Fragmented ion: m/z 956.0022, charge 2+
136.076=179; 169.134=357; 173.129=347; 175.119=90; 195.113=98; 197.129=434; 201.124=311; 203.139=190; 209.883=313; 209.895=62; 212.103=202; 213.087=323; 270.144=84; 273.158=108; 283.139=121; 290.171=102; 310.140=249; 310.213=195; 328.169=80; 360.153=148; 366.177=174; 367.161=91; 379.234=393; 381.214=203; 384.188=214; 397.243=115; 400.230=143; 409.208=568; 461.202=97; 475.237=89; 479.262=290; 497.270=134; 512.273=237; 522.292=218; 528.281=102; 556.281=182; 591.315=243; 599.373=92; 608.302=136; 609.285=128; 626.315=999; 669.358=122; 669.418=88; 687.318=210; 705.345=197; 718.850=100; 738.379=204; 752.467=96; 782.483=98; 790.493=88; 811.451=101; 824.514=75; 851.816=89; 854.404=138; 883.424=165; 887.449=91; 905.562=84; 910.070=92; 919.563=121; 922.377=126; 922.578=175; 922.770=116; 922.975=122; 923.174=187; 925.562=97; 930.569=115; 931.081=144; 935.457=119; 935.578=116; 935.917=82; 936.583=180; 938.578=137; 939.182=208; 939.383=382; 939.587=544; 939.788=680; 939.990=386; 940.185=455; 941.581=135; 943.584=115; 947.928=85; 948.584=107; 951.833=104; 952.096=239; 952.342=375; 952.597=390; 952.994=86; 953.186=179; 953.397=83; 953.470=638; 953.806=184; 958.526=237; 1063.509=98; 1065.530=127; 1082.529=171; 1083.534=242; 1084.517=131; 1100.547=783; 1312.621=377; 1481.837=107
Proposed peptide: NPATLEPMVFPDPVISIA
Confidence: 99%
Not ruled out: none
Formula: C88H139N19O26S
Calculated monoisotopic mass: 1909.9859 Da
Share of listed intensity explained: 40%
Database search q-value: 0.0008
From protein: Elongation factor G 1 (fusA, P28371)
Position in protein: 392-409
Neutral mass: 1909.990 Da
Specificity: one end was not made by the enzyme
Peaks accounted for: y2 at 203.14, y3 at 290.17, y6 at 599.37, y8 at 811.45, y9 at 958.53, b2 at 212.10, b3 at 283.14, b4 at 384.19, b5 at 497.27, b6 at 626.32, b8 at 854.40, b9 at 953.47, b10 at 1100.55, b12 at 1312.62, b4-18 at 366.18, b4-17 at 367.16, b5-18 at 479.26, b6-18 at 608.30, b6-17 at 609.29, b7-18 at 705.35, b9-18 at 935.46, b10-18 at 1082.53, b10-17 at 1083.53, PAT internal at 270.14, PDP internal at 310.14, PVI internal at 310.21, PMV internal at 328.17, FPD internal at 360.15, PVIS internal at 397.24, PDPV internal at 409.21, PMVF internal at 475.24, PATLE internal at 512.27, PDPVI internal at 522.29, PMVFPD internal at 687.32

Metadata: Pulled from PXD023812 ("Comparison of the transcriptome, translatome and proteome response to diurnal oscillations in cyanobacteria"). The sample material stems from Synechocystis sp. PCC 6803 substr. GT-I. Sample details: strain: PCC 6803 substrain GT-I; material: cells; medium: BG-11; setting: turbidostat photobioreactor, artificial day-night light regime, 7% CO2. Proteins were subjected to digestion with trypsin. Acquisition: HCD on Q Exactive HF.